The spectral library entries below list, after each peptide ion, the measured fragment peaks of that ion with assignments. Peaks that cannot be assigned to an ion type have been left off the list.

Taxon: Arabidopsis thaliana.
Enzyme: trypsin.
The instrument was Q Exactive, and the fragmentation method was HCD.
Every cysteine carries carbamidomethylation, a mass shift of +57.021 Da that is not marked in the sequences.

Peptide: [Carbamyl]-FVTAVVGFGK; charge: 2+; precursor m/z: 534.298
m/z: 120.081 | I: 6876 "imm(F)"
m/z: 129.102 | I: 1174 "y1-H2O"
m/z: 163.087 | I: 9101 "a1"
m/z: 191.081 | I: 10000 "b1"
m/z: 204.134 | I: 2329 "y2"
m/z: 290.150 | I: 1474 "b2"
m/z: 351.202 | I: 1520 "y3"
m/z: 373.187 | I: 2290 "b3-H2O"
m/z: 408.223 | I: 4130 "y4"
m/z: 444.224 | I: 1532 "b4-H2O"
m/z: 507.294 | I: 3928 "y5"
m/z: 606.361 | I: 2063 "y6"
m/z: 677.398 | I: 2463 "y7"
m/z: 778.442 | I: 4017 "y8"
Reliability: high